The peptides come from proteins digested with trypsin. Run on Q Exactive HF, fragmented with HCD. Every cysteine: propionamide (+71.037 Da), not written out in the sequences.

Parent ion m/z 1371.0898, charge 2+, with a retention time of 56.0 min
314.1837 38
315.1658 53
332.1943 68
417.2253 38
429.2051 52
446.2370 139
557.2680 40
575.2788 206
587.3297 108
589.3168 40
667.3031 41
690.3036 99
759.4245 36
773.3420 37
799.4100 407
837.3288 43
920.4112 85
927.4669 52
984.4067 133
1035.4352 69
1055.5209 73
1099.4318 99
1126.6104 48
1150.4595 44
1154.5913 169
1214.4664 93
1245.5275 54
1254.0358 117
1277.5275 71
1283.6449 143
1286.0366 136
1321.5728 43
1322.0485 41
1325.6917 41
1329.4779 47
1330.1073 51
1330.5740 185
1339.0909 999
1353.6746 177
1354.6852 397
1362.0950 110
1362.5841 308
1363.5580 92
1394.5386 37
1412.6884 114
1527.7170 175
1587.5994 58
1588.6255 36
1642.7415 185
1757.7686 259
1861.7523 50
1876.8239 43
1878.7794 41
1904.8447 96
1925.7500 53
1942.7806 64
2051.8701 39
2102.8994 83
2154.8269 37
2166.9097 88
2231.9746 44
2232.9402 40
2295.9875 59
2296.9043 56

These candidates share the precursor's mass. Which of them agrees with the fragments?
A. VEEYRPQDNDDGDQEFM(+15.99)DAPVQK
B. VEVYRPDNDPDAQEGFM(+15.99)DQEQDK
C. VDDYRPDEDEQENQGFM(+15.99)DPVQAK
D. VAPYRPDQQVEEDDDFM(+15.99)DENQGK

VAPYRPDQQVEEDDDFM(+15.99)DENQGK, listed as D. Match counts for b and y ions: 2 for A, 1 for B, 3 for C and 27 for D.

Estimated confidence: near certain
Peak labels:
mz,ion
1339.09,prec-CH4SO^2
799.41,b7
1362.58,prec-NH3^2
1757.77,b15
575.28,y5
1642.74,b14
1527.72,b13
1154.59,b10
1283.64,b11
446.24,y4
1286.04,y21^2
984.41,y8
1254.04,y21-CH4SO^2
1412.69,b12
1362.10,prec-H2O^2
587.33,b5
690.30,y6
1099.43,y9
1904.84,b16
1214.47,y10
2166.91,b18
920.41,y8-CH4SO
2102.90,b18-CH4SO
1055.52,b9
1277.53,y21-NH3^2
1035.44,y9-CH4SO
332.19,y3
1942.78,y16
1587.60,y13
315.17,y3-NH3
1925.75,y16-NH3
927.47,b8
429.21,y4-NH3
1126.61,a10
1329.48,y11
837.33,y7
1321.57,y22^2
1878.78,y16-CH4SO
557.27,y5-H2O
2051.87,b17
314.18,y3-H2O
417.23,int PYR
773.34,y7-CH4SO
2154.83,y18
1394.54,y12-CH4SO